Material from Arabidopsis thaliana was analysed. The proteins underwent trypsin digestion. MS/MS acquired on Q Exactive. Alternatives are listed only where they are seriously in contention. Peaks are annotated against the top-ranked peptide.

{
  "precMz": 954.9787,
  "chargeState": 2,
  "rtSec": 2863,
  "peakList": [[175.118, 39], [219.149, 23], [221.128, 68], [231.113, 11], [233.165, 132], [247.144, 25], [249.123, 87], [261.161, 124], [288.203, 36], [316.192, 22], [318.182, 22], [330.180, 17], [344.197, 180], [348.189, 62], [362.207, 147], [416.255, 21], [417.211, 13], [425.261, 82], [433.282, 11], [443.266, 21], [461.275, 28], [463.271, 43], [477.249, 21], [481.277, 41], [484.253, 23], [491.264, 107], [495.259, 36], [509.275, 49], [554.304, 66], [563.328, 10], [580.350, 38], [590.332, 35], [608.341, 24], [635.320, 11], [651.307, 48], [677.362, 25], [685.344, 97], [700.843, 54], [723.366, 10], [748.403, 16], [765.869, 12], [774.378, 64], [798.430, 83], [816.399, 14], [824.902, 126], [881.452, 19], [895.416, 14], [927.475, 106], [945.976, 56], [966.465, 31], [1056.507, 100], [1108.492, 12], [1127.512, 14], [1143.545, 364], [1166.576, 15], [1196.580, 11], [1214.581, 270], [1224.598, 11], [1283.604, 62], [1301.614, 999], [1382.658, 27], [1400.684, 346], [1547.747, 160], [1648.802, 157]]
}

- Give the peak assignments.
  - y11, 1301.614
- y9, 1143.545
- y12, 1400.684
- y10, 1214.581
- b3-H2O, 344.197
- y13, 1547.747
- y14, 1648.802
- b3, 362.207
- a2, 233.165
- y14 2+, 824.902
- b2, 261.161
- b4-H2O, 491.264
- y7, 927.475
- y8, 1056.507
- y5, 685.344
- int. TF, 249.123
- y6, 798.430
- y3, 425.261
- int. TF-CO, 221.128
- y4, 554.304
- y13 2+, 774.378
- y11-H2O, 1283.604
- int. TFV, 348.189
- precursor-H2O 2+, 945.976
- y12 2+, 700.843
- b4, 509.275
- y11 2+, 651.307
- a4, 481.277
- y1, 175.118
- a5, 580.350
- y2, 288.203
- b5-H2O, 590.332
- int. LTFV, 461.275
- y12-H2O, 1382.658
- b6-H2O, 677.362
- int. FV, 247.144
- b5, 608.341
- int. FV-CO, 219.149
- y15 2+, 881.452
- int. TFV-H2O, 330.180
- b7-H2O, 748.403
- y14-NH3 2+, 816.399
- y13-NH3 2+, 765.869
- b11, 1224.598
- y10-H2O, 1196.580
- int. TF-H2O, 231.113

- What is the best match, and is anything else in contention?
  FLTFVSASEELMEHLR
Certainty: 99%